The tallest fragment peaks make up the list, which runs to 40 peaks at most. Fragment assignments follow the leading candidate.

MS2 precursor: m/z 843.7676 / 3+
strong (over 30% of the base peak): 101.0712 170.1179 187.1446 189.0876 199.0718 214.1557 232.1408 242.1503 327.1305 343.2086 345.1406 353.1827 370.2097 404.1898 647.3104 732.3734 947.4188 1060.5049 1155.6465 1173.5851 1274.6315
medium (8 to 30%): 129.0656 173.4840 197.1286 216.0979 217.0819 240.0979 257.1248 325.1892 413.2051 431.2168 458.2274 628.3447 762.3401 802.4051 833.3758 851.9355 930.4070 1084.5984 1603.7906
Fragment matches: immonium Q (101.0712), a2 (189.0876), b2-H2O (199.0718), internal QL-CO (214.1557), b2 (217.0819), y2 (232.1408), internal QL (242.1503), internal QQ (257.1248), b3-H2O (327.1305), b3 (345.1406), internal QLQ (370.2097), y4 (404.1898), internal DK[hydroxyisobutyryl]T-H2O (413.2051), internal DK[hydroxyisobutyryl]T (431.2168), b4 (458.2274), y6 (647.3104), y7 (762.3401), y14++ (802.4051), y8 (833.3758), y15++ (851.9355), y9 (947.4188), y10 (1060.5049), y11 (1173.5851), y12 (1274.6315), y14 (1603.7906)
Candidate peptides:
  DTQLQQIVDK[hydroxyisobutyryl]TIINADKDGDGR (90%)
Mods: hydroxyisobutyrylation on K10; Chemical formula: C105H177N31O41; Calculated monoisotopic mass: 2528.2718 Da; Mass error: +3.6 ppm; Matched intensity: 69%; Protein match: Calcineurin subunit B type 1 (Ppp3r1, Q63810); Protein positions: 126-147; Species: Mus musculus; Residues the ladder does not order: D1-T2, Q5-I7, D9-K10, K17-D18, G19-D20, G21-R22

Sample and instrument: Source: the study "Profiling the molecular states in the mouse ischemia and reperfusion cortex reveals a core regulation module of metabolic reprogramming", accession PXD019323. The sample was sourced from Mus musculus. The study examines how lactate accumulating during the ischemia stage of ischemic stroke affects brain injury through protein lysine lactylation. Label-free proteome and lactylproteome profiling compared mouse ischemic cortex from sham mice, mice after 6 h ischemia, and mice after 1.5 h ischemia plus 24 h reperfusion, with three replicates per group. The digest was prepared with trypsin. Acquisition details: instrument Q Exactive Plus, fragmentation HCD.